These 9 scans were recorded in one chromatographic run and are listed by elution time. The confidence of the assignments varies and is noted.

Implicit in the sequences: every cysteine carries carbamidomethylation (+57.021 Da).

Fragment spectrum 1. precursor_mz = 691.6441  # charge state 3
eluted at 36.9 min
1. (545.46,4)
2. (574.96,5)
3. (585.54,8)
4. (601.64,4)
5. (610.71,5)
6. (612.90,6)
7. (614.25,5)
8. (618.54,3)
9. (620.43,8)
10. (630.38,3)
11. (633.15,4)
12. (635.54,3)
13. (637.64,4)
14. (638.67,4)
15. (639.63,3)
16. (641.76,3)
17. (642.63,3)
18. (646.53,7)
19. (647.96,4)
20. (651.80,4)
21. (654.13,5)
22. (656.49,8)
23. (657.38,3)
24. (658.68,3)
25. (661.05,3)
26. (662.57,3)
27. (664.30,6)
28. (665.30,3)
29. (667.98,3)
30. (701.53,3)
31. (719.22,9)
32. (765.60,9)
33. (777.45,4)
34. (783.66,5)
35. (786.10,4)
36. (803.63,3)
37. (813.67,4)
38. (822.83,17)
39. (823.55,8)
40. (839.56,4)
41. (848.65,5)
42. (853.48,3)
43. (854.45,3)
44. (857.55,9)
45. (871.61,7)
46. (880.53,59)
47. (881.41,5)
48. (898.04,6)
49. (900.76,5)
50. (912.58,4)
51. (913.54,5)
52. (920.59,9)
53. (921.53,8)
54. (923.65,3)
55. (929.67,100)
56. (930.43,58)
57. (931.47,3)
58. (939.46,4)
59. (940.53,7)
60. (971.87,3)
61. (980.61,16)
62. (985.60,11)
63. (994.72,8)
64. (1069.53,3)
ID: LTVDDQQAMT[Dehydrated]GQM[Oxidation]AGDHTR (prob. 0.40); or LTVDD[Dehydrated]QQAMTGQM[Oxidation]AGDHTR (prob. 0.25); or anything else (prob. 0.35)
The fragments leave the site open.
Fragment matches for the leading candidate:
1. (545.46,4) unassigned
2. (574.96,5) unassigned
3. (585.54,8) y5
4. (601.64,4) unassigned
5. (610.71,5) unassigned
6. (612.90,6) unassigned
7. (614.25,5) unassigned
8. (618.54,3) unassigned
9. (620.43,8) unassigned
10. (630.38,3) unassigned
11. (633.15,4) unassigned
12. (635.54,3) unassigned
13. (637.64,4) unassigned
14. (638.67,4) unassigned
15. (639.63,3) unassigned
16. (641.76,3) unassigned
17. (642.63,3) unassigned
18. (646.53,7) unassigned
19. (647.96,4) unassigned
20. (651.80,4) unassigned
21. (654.13,5) unassigned
22. (656.49,8) y6
23. (657.38,3) y6 13C
24. (658.68,3) unassigned
25. (661.05,3) unassigned
26. (662.57,3) unassigned
27. (664.30,6) unassigned
28. (665.30,3) unassigned
29. (667.98,3) unassigned
30. (701.53,3) unassigned
31. (719.22,9) unassigned
32. (765.60,9) y14 2+
33. (777.45,4) unassigned
34. (783.66,5) unassigned
35. (786.10,4) unassigned
36. (803.63,3) y7
37. (813.67,4) unassigned
38. (822.83,17) y15 2+
39. (823.55,8) unassigned
40. (839.56,4) unassigned
41. (848.65,5) unassigned
42. (853.48,3) unassigned
43. (854.45,3) unassigned
44. (857.55,9) unassigned
45. (871.61,7) unassigned
46. (880.53,59) y16 2+
47. (881.41,5) unassigned
48. (898.04,6) unassigned
49. (900.76,5) unassigned
50. (912.58,4) unassigned
51. (913.54,5) unassigned
52. (920.59,9) unassigned
53. (921.53,8) unassigned
54. (923.65,3) unassigned
55. (929.67,100) y17 2+
56. (930.43,58) unassigned
57. (931.47,3) unassigned
58. (939.46,4) unassigned
59. (940.53,7) unassigned
60. (971.87,3) unassigned
61. (980.61,16) y18 2+
62. (985.60,11) b9-NH3
63. (994.72,8) unassigned
64. (1069.53,3) unassigned

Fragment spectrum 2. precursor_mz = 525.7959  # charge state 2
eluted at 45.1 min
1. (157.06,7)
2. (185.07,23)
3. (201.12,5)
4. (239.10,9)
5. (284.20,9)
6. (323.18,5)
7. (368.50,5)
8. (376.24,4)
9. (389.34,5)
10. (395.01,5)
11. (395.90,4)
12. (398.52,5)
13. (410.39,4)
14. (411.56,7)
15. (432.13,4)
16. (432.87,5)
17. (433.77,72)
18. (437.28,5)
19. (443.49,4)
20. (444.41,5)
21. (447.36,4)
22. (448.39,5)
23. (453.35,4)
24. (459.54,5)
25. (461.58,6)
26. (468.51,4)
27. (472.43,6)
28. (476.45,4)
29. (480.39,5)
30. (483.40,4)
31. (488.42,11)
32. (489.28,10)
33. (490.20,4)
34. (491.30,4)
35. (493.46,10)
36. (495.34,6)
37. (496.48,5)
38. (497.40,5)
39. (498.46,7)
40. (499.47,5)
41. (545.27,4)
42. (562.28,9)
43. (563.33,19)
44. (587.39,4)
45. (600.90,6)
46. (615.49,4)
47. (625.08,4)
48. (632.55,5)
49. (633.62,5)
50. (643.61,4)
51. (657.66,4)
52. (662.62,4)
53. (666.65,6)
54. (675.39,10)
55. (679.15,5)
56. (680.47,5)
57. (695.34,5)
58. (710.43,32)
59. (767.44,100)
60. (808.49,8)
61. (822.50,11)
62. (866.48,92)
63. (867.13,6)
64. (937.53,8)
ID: LAVGFS[Formyl]TTVK (prob. 0.55); or LAVGFST[Formyl]TVK (prob. 0.15); or LAVGFSTT[Formyl]VK (prob. 0.15)
The fragments leave the site open.
Fragment matches for the leading candidate:
1. (157.06,7) a2
2. (185.07,23) b2
3. (201.12,5) unassigned
4. (239.10,9) unassigned
5. (284.20,9) b3
6. (323.18,5) b4-H2O
7. (368.50,5) unassigned
8. (376.24,4) unassigned
9. (389.34,5) unassigned
10. (395.01,5) unassigned
11. (395.90,4) unassigned
12. (398.52,5) unassigned
13. (410.39,4) unassigned
14. (411.56,7) unassigned
15. (432.13,4) unassigned
16. (432.87,5) unassigned
17. (433.77,72) y8 2+
18. (437.28,5) unassigned
19. (443.49,4) unassigned
20. (444.41,5) unassigned
21. (447.36,4) unassigned
22. (448.39,5) y4
23. (453.35,4) unassigned
24. (459.54,5) unassigned
25. (461.58,6) unassigned
26. (468.51,4) unassigned
27. (472.43,6) unassigned
28. (476.45,4) unassigned
29. (480.39,5) unassigned
30. (483.40,4) unassigned
31. (488.42,11) b5
32. (489.28,10) unassigned
33. (490.20,4) unassigned
34. (491.30,4) unassigned
35. (493.46,10) unassigned
36. (495.34,6) unassigned
37. (496.48,5) unassigned
38. (497.40,5) unassigned
39. (498.46,7) unassigned
40. (499.47,5) unassigned
41. (545.27,4) y5-H2O
42. (562.28,9) unassigned
43. (563.33,19) y5
44. (587.39,4) unassigned
45. (600.90,6) unassigned
46. (615.49,4) unassigned
47. (625.08,4) unassigned
48. (632.55,5) unassigned
49. (633.62,5) unassigned
50. (643.61,4) unassigned
51. (657.66,4) unassigned
52. (662.62,4) unassigned
53. (666.65,6) unassigned
54. (675.39,10) unassigned
55. (679.15,5) unassigned
56. (680.47,5) unassigned
57. (695.34,5) unassigned
58. (710.43,32) y6
59. (767.44,100) y7
60. (808.49,8) unassigned
61. (822.50,11) unassigned
62. (866.48,92) y8
63. (867.13,6) unassigned
64. (937.53,8) y9

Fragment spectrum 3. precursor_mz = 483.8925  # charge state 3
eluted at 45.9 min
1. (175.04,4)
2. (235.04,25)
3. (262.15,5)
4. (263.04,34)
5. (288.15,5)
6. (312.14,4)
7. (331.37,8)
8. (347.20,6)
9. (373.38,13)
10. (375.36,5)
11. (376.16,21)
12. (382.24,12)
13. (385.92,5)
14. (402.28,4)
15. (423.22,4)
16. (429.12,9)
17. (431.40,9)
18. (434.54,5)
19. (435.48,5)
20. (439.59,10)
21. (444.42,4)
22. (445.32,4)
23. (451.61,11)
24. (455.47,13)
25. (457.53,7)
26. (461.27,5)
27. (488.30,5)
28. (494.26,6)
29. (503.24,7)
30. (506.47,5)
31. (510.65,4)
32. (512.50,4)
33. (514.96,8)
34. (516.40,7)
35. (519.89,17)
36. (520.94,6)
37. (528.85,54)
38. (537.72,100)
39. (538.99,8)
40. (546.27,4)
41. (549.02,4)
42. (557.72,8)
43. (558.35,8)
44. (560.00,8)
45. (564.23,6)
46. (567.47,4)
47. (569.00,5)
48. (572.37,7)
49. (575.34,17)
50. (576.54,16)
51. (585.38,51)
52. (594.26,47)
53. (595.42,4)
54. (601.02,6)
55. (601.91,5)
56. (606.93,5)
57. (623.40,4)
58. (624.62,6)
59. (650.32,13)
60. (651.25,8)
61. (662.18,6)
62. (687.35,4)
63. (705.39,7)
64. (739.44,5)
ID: DFLPVDTSNNN[Deamidated]GR (prob. 0.90)
Modifications: deamidation on N11
Calculated mass: 1448.6532 Da
Mass error: +1.7 ppm
Matched intensity: 60%
Fragment matches:
1. (175.04,4) y1
2. (235.04,25) a2
3. (262.15,5) unassigned
4. (263.04,34) b2
5. (288.15,5) unassigned
6. (312.14,4) unassigned
7. (331.37,8) unassigned
8. (347.20,6) y3
9. (373.38,13) y7-H2O 2+
10. (375.36,5) unassigned
11. (376.16,21) b3
12. (382.24,12) y7 2+
13. (385.92,5) unassigned
14. (402.28,4) unassigned
15. (423.22,4) unassigned
16. (429.12,9) b8-H2O 2+
17. (431.40,9) unassigned
18. (434.54,5) unassigned
19. (435.48,5) unassigned
20. (439.59,10) y8 2+
21. (444.42,4) unassigned
22. (445.32,4) unassigned
23. (451.61,11) unassigned
24. (455.47,13) unassigned
25. (457.53,7) unassigned
26. (461.27,5) y4
27. (488.30,5) unassigned
28. (494.26,6) unassigned
29. (503.24,7) unassigned
30. (506.47,5) unassigned
31. (510.65,4) unassigned
32. (512.50,4) unassigned
33. (514.96,8) unassigned
34. (516.40,7) unassigned
35. (519.89,17) unassigned
36. (520.94,6) unassigned
37. (528.85,54) y10-H2O 2+
38. (537.72,100) y10 2+
39. (538.99,8) unassigned
40. (546.27,4) unassigned
41. (549.02,4) unassigned
42. (557.72,8) unassigned
43. (558.35,8) y5-NH3
44. (560.00,8) unassigned
45. (564.23,6) unassigned
46. (567.47,4) unassigned
47. (569.00,5) unassigned
48. (572.37,7) b5
49. (575.34,17) y5
50. (576.54,16) unassigned
51. (585.38,51) y11-H2O 2+
52. (594.26,47) y11 2+
53. (595.42,4) unassigned
54. (601.02,6) unassigned
55. (601.91,5) unassigned
56. (606.93,5) unassigned
57. (623.40,4) unassigned
58. (624.62,6) unassigned
59. (650.32,13) unassigned
60. (651.25,8) unassigned
61. (662.18,6) y6
62. (687.35,4) b6
63. (705.39,7) unassigned
64. (739.44,5) unassigned

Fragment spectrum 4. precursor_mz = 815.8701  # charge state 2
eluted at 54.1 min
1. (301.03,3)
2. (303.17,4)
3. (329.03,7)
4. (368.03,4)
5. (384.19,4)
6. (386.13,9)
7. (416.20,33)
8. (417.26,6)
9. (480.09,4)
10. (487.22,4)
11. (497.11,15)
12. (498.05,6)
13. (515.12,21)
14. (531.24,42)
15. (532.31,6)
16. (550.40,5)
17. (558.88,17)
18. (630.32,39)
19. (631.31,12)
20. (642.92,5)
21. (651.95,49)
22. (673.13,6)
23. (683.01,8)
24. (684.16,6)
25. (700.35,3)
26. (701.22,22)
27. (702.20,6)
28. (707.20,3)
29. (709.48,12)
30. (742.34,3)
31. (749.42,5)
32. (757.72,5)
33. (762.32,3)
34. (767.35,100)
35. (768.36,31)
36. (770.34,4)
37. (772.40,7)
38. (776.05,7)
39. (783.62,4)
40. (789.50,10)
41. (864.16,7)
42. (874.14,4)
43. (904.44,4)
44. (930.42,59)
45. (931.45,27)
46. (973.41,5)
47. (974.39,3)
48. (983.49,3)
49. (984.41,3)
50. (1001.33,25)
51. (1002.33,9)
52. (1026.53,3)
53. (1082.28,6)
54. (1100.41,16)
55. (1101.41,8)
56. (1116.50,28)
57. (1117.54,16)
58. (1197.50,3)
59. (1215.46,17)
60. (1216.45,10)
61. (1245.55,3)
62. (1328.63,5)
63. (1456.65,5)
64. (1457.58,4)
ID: [Formyl]-ANDGEWYHVDIQR (prob. 0.85); or anything else (prob. 0.15)
Modifications: formylation on the N-terminus
Calculated mass: 1629.7172 Da
Mass error: +5.2 ppm
Matched intensity: 86%
Fragment matches:
1. (301.03,3) a3
2. (303.17,4) y2
3. (329.03,7) b3
4. (368.03,4) b4-H2O
5. (384.19,4) y6 2+
6. (386.13,9) b4
7. (416.20,33) y3
8. (417.26,6) y3 13C
9. (480.09,4) unassigned
10. (487.22,4) a5
11. (497.11,15) b5-H2O
12. (498.05,6) unassigned
13. (515.12,21) b5
14. (531.24,42) y4
15. (532.31,6) y4 13C
16. (550.40,5) unassigned
17. (558.88,17) y8 2+
18. (630.32,39) y5
19. (631.31,12) y5 13C
20. (642.92,5) unassigned
21. (651.95,49) y10 2+
22. (673.13,6) unassigned
23. (683.01,8) unassigned
24. (684.16,6) unassigned
25. (700.35,3) unassigned
26. (701.22,22) b6
27. (702.20,6) b6 13C
28. (707.20,3) unassigned
29. (709.48,12) y11 2+
30. (742.34,3) unassigned
31. (749.42,5) y6-H2O
32. (757.72,5) unassigned
33. (762.32,3) unassigned
34. (767.35,100) y6
35. (768.36,31) y6 13C
36. (770.34,4) unassigned
37. (772.40,7) unassigned
38. (776.05,7) unassigned
39. (783.62,4) unassigned
40. (789.50,10) unassigned
41. (864.16,7) b7
42. (874.14,4) unassigned
43. (904.44,4) unassigned
44. (930.42,59) y7
45. (931.45,27) y7 13C
46. (973.41,5) a8
47. (974.39,3) unassigned
48. (983.49,3) unassigned
49. (984.41,3) b8-NH3
50. (1001.33,25) b8
51. (1002.33,9) b8 13C
52. (1026.53,3) unassigned
53. (1082.28,6) unassigned
54. (1100.41,16) b9
55. (1101.41,8) b9 13C
56. (1116.50,28) y8
57. (1117.54,16) y8 13C
58. (1197.50,3) b10-H2O
59. (1215.46,17) b10
60. (1216.45,10) b10 13C
61. (1245.55,3) y9
62. (1328.63,5) b11
63. (1456.65,5) b12
64. (1457.58,4) b12 13C

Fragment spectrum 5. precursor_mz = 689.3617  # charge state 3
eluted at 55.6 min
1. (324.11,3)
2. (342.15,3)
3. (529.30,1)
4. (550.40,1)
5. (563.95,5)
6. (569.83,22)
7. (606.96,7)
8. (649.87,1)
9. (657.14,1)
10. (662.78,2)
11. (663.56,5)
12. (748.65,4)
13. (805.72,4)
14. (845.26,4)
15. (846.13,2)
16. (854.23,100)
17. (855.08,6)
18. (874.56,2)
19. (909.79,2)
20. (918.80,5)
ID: [Formyl]-TTEPNGLILFTHGKPQER (prob. 0.30); or anything else (prob. 0.70)
Fragment matches:
1. (324.11,3) unassigned
2. (342.15,3) unassigned
3. (529.30,1) unassigned
4. (550.40,1) unassigned
5. (563.95,5) unassigned
6. (569.83,22) y15 3+
7. (606.96,7) unassigned
8. (649.87,1) unassigned
9. (657.14,1) unassigned
10. (662.78,2) unassigned
11. (663.56,5) y11 2+
12. (748.65,4) y13 2+
13. (805.72,4) y14 2+
14. (845.26,4) unassigned
15. (846.13,2) unassigned
16. (854.23,100) b8
17. (855.08,6) b8 13C
18. (874.56,2) unassigned
19. (909.79,2) unassigned
20. (918.80,5) y16 2+

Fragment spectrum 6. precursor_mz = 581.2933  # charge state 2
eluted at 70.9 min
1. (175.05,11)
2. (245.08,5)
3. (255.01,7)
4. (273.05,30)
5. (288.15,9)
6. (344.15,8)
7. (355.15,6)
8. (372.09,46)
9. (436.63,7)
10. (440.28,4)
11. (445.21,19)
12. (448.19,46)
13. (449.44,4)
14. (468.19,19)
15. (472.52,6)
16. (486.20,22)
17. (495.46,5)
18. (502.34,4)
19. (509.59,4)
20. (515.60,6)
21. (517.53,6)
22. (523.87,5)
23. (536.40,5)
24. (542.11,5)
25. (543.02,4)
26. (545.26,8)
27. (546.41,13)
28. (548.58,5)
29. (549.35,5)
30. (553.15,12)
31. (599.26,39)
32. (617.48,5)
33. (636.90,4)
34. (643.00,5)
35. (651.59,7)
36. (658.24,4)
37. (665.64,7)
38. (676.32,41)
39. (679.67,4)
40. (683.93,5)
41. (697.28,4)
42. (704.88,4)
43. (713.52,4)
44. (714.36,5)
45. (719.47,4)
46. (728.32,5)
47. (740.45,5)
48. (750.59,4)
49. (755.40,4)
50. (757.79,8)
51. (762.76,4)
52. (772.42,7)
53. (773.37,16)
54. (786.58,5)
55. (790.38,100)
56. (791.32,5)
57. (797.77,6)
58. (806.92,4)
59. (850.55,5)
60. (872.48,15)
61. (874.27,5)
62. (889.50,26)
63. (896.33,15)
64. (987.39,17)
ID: [Formyl]-LMVNLDCIR (prob. 0.90)
Modifications: formylation on the N-terminus
Calculated mass: 1160.5682 Da
Mass error: +3.3 ppm
Matched intensity: 68%
Fragment matches:
1. (175.05,11) y1
2. (245.08,5) a2
3. (255.01,7) b2-H2O
4. (273.05,30) b2
5. (288.15,9) y2
6. (344.15,8) a3
7. (355.15,6) unassigned
8. (372.09,46) b3
9. (436.63,7) unassigned
10. (440.28,4) unassigned
11. (445.21,19) y7 2+
12. (448.19,46) y3
13. (449.44,4) unassigned
14. (468.19,19) b4-H2O
15. (472.52,6) unassigned
16. (486.20,22) b4
17. (495.46,5) unassigned
18. (502.34,4) unassigned
19. (509.59,4) unassigned
20. (515.60,6) unassigned
21. (517.53,6) unassigned
22. (523.87,5) unassigned
23. (536.40,5) unassigned
24. (542.11,5) unassigned
25. (543.02,4) unassigned
26. (545.26,8) y4-H2O
27. (546.41,13) unassigned
28. (548.58,5) unassigned
29. (549.35,5) unassigned
30. (553.15,12) unassigned
31. (599.26,39) b5
32. (617.48,5) unassigned
33. (636.90,4) unassigned
34. (643.00,5) unassigned
35. (651.59,7) unassigned
36. (658.24,4) y5-H2O
37. (665.64,7) unassigned
38. (676.32,41) y5
39. (679.67,4) unassigned
40. (683.93,5) unassigned
41. (697.28,4) b6-NH3
42. (704.88,4) unassigned
43. (713.52,4) unassigned
44. (714.36,5) b6
45. (719.47,4) unassigned
46. (728.32,5) unassigned
47. (740.45,5) unassigned
48. (750.59,4) unassigned
49. (755.40,4) unassigned
50. (757.79,8) unassigned
51. (762.76,4) unassigned
52. (772.42,7) y6-H2O
53. (773.37,16) y6-NH3
54. (786.58,5) unassigned
55. (790.38,100) y6
56. (791.32,5) y6 13C
57. (797.77,6) unassigned
58. (806.92,4) unassigned
59. (850.55,5) unassigned
60. (872.48,15) unassigned
61. (874.27,5) b7
62. (889.50,26) y7
63. (896.33,15) unassigned
64. (987.39,17) b8

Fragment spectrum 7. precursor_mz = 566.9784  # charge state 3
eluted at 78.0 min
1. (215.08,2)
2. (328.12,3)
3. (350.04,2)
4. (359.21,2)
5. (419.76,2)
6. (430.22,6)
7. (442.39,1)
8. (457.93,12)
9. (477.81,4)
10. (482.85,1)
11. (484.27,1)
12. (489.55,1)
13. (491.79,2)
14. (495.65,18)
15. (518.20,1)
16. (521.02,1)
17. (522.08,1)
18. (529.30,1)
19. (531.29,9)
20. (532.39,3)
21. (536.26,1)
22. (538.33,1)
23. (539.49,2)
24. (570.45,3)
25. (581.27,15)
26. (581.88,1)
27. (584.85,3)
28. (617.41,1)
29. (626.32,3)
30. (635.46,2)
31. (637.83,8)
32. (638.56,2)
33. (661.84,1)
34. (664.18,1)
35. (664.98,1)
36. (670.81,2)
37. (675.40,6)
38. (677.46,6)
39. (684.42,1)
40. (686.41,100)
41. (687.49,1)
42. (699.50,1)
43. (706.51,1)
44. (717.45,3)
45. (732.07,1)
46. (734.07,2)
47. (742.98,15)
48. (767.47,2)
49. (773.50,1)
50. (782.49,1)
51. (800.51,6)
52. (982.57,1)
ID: VDLPLPPEVWTAALR, carrying a sodium ion in place of a proton (+21.982 Da) at an undetermined site (prob. 0.90)
Fragment matches:
1. (215.08,2) unassigned
2. (328.12,3) b3
3. (350.04,2) unassigned
4. (359.21,2) y3
5. (419.76,2) unassigned
6. (430.22,6) y4
7. (442.39,1) unassigned
8. (457.93,12) unassigned
9. (477.81,4) unassigned
10. (482.85,1) unassigned
11. (484.27,1) unassigned
12. (489.55,1) unassigned
13. (491.79,2) unassigned
14. (495.65,18) unassigned
15. (518.20,1) unassigned
16. (521.02,1) unassigned
17. (522.08,1) unassigned
18. (529.30,1) unassigned
19. (531.29,9) y5
20. (532.39,3) y5 13C
21. (536.26,1) unassigned
22. (538.33,1) unassigned
23. (539.49,2) unassigned
24. (570.45,3) unassigned
25. (581.27,15) y10 2+
26. (581.88,1) unassigned
27. (584.85,3) b10 2+
28. (617.41,1) unassigned
29. (626.32,3) b11-H2O 2+
30. (635.46,2) unassigned
31. (637.83,8) y11 2+
32. (638.56,2) unassigned
33. (661.84,1) unassigned
34. (664.18,1) unassigned
35. (664.98,1) unassigned
36. (670.81,2) unassigned
37. (675.40,6) unassigned
38. (677.46,6) y12-H2O 2+
39. (684.42,1) unassigned
40. (686.41,100) y12 2+
41. (687.49,1) unassigned
42. (699.50,1) unassigned
43. (706.51,1) unassigned
44. (717.45,3) y6
45. (732.07,1) unassigned
46. (734.07,2) unassigned
47. (742.98,15) y13 2+
48. (767.47,2) unassigned
49. (773.50,1) unassigned
50. (782.49,1) unassigned
51. (800.51,6) y14 2+
52. (982.57,1) unassigned

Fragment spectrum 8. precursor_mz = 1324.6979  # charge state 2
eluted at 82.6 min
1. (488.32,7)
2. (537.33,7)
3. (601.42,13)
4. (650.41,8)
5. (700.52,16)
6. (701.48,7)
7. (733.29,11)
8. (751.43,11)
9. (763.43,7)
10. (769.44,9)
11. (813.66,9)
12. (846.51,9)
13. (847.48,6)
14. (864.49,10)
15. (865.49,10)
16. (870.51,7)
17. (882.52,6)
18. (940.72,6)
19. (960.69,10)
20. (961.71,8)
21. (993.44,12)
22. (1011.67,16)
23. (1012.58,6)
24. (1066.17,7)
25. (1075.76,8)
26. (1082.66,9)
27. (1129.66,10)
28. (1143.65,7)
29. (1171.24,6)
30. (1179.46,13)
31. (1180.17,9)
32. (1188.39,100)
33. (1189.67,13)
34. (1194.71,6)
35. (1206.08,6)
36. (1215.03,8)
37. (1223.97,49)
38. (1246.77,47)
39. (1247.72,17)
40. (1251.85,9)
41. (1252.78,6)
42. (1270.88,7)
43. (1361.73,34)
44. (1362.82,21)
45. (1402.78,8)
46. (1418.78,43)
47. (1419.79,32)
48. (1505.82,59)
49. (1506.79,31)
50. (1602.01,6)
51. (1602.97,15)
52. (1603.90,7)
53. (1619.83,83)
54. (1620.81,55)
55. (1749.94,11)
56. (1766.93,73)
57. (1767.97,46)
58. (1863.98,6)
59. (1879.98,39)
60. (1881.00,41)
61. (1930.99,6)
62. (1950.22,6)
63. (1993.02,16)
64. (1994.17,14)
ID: TTAPDGLLLFNSGN[Deamidated]GNDFIVIELVK (prob. 0.98)
Modifications: deamidation on N14
Calculated mass: 2647.3745 Da
Mass error: +2.5 ppm
Matched intensity: 82%
Fragment matches:
1. (488.32,7) y4
2. (537.33,7) unassigned
3. (601.42,13) y5
4. (650.41,8) unassigned
5. (700.52,16) y6
6. (701.48,7) y6 13C
7. (733.29,11) unassigned
8. (751.43,11) b8-H2O
9. (763.43,7) unassigned
10. (769.44,9) b8
11. (813.66,9) y7
12. (846.51,9) unassigned
13. (847.48,6) unassigned
14. (864.49,10) b9-H2O
15. (865.49,10) unassigned
16. (870.51,7) unassigned
17. (882.52,6) b9
18. (940.72,6) y17 2+
19. (960.69,10) y8
20. (961.71,8) y8 13C
21. (993.44,12) unassigned
22. (1011.67,16) b10-H2O
23. (1012.58,6) unassigned
24. (1066.17,7) unassigned
25. (1075.76,8) y9
26. (1082.66,9) unassigned
27. (1129.66,10) unassigned
28. (1143.65,7) b11
29. (1171.24,6) unassigned
30. (1179.46,13) unassigned
31. (1180.17,9) unassigned
32. (1188.39,100) y22 2+
33. (1189.67,13) y10
34. (1194.71,6) unassigned
35. (1206.08,6) unassigned
36. (1215.03,8) unassigned
37. (1223.97,49) y23 2+
38. (1246.77,47) y11
39. (1247.72,17) y11 13C
40. (1251.85,9) unassigned
41. (1252.78,6) unassigned
42. (1270.88,7) unassigned
43. (1361.73,34) y12
44. (1362.82,21) y12 13C
45. (1402.78,8) b14
46. (1418.78,43) y13
47. (1419.79,32) y13 13C
48. (1505.82,59) y14
49. (1506.79,31) y14 13C
50. (1602.01,6) unassigned
51. (1602.97,15) unassigned
52. (1603.90,7) unassigned
53. (1619.83,83) y15
54. (1620.81,55) y15 13C
55. (1749.94,11) y16-NH3
56. (1766.93,73) y16
57. (1767.97,46) y16 13C
58. (1863.98,6) unassigned
59. (1879.98,39) y17
60. (1881.00,41) y17 13C
61. (1930.99,6) b19-H2O
62. (1950.22,6) unassigned
63. (1993.02,16) y18
64. (1994.17,14) y18 13C

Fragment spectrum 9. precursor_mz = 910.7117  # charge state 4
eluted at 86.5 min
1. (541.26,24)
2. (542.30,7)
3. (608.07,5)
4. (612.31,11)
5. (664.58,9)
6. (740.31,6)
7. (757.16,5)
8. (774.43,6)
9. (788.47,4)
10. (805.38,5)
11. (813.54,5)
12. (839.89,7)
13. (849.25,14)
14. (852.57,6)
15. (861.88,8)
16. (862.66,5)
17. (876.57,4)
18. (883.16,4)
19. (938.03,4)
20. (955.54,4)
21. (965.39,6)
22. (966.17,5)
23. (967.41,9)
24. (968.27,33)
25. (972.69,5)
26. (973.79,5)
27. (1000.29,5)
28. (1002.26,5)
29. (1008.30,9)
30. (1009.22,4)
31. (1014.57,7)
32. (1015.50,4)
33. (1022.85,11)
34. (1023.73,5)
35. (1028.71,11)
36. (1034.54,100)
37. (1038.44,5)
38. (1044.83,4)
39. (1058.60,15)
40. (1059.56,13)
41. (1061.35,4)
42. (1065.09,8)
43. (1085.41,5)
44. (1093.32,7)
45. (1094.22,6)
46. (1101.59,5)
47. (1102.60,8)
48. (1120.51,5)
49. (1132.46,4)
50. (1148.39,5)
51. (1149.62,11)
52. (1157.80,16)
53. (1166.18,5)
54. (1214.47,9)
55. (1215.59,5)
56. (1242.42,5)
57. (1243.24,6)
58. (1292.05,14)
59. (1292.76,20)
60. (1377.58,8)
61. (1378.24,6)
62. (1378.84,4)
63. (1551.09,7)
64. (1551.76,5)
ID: S[Formyl]HPVDVYAGFLIGAGIAAYLACHAVGNFQAPPAEK (prob. 0.20); or [Formyl]-SHPVDVYAGFLIGAGIAAYLACHAVGNFQAPPAEK (prob. 0.10); or anything else (prob. 0.70)
The fragments leave the site open.
Fragment matches for the leading candidate:
1. (541.26,24) y5
2. (542.30,7) y5 13C
3. (608.07,5) unassigned
4. (612.31,11) y6
5. (664.58,9) b12 2+
6. (740.31,6) y7
7. (757.16,5) unassigned
8. (774.43,6) unassigned
9. (788.47,4) unassigned
10. (805.38,5) unassigned
11. (813.54,5) b16 2+
12. (839.89,7) unassigned
13. (849.25,14) b17 2+
14. (852.57,6) unassigned
15. (861.88,8) unassigned
16. (862.66,5) unassigned
17. (876.57,4) unassigned
18. (883.16,4) unassigned
19. (938.03,4) unassigned
20. (955.54,4) unassigned
21. (965.39,6) unassigned
22. (966.17,5) unassigned
23. (967.41,9) b28 3+
24. (968.27,33) unassigned
25. (972.69,5) y18 2+
26. (973.79,5) unassigned
27. (1000.29,5) unassigned
28. (1002.26,5) unassigned
29. (1008.30,9) y19 2+
30. (1009.22,4) unassigned
31. (1014.57,7) unassigned
32. (1015.50,4) unassigned
33. (1022.85,11) b20 2+
34. (1023.73,5) unassigned
35. (1028.71,11) unassigned
36. (1034.54,100) unassigned
37. (1038.44,5) unassigned
38. (1044.83,4) unassigned
39. (1058.60,15) y10
40. (1059.56,13) unassigned
41. (1061.35,4) unassigned
42. (1065.09,8) unassigned
43. (1085.41,5) unassigned
44. (1093.32,7) unassigned
45. (1094.22,6) unassigned
46. (1101.59,5) b10
47. (1102.60,8) unassigned
48. (1120.51,5) unassigned
49. (1132.46,4) unassigned
50. (1148.39,5) unassigned
51. (1149.62,11) unassigned
52. (1157.80,16) unassigned
53. (1166.18,5) unassigned
54. (1214.47,9) b11
55. (1215.59,5) b11 13C
56. (1242.42,5) unassigned
57. (1243.24,6) unassigned
58. (1292.05,14) b25 2+
59. (1292.76,20) unassigned
60. (1377.58,8) unassigned
61. (1378.24,6) unassigned
62. (1378.84,4) unassigned
63. (1551.09,7) unassigned
64. (1551.76,5) unassigned

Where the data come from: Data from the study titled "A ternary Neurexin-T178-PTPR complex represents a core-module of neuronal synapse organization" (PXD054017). Species listed for the study: Mus musculus and Rattus norvegicus. Multi-epitope affinity purifications with many antibodies against synaptic proteins, using solubilized mouse brain membranes, were analysed by label-free MS to map trans-synaptic protein networks; IgG and target-knockout APs serve as negative controls. Knockdown of the tetraspanin T178B in cultured neurons tested its role in the Neurexin-T178-PTPR core module. Conditions of this sample: material: brain membrane fraction; treatment: affinity purification with anti-NRX1-3; method: Orbitrap Elite, CID top10. Cleaved with trypsin. Precursors were fragmented using CID. Low-resolution MS/MS; allow 0.5 m/z on fragment masses.